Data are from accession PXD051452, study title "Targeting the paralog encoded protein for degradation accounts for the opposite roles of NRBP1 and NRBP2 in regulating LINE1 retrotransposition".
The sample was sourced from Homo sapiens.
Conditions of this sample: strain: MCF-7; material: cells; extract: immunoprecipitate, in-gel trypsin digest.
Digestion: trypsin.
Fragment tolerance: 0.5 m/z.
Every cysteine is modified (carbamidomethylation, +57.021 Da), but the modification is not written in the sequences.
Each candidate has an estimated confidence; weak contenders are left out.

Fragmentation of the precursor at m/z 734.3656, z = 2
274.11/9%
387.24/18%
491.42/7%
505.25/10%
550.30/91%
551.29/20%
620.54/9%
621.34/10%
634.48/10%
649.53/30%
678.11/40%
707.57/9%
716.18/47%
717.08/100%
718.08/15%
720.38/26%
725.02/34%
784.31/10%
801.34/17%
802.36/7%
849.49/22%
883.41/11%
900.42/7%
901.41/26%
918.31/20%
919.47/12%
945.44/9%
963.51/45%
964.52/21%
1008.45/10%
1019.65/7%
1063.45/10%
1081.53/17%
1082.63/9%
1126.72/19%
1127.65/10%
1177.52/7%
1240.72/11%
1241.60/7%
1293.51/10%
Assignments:
* 274.11 = y(2) +VR
* 387.24 = y(3) +L
* 550.30 = y(4) +Y
* 649.53 = y(5) +V
* 720.38 = y(6) +A
* 849.49 = y(7) +E
* 963.51 = y(8) +N
* 1126.72 = y(9) +Y
* 1240.72 = y(10) +N
* 678.11 = y(11) 2+ +N
* 505.25 = b(4)
* 918.31 = b(8)
* 1081.53 = b(9) +Y
* 1293.51 = b(11) +LV
* 945.44 = y(8)-H2O
* 801.34 = b(7)-H2O
* 900.42 = b(8)-H2O
* 901.41 = b(8)-NH3
* 1063.45 = b(9)-H2O
* 1177.52 = b(10)-NH3
* 725.02 = precursor-H2O 2+
* 551.29 = y(4) M+1
* 919.47 = b(8) M+1
* 964.52 = y(8) M+1
* 1082.63 = b(9) M+1
* 1127.65 = y(9) M+1
* 1241.60 = y(10) M+1
Best candidate: (ac)-ANNYNEAVYLVR (50%)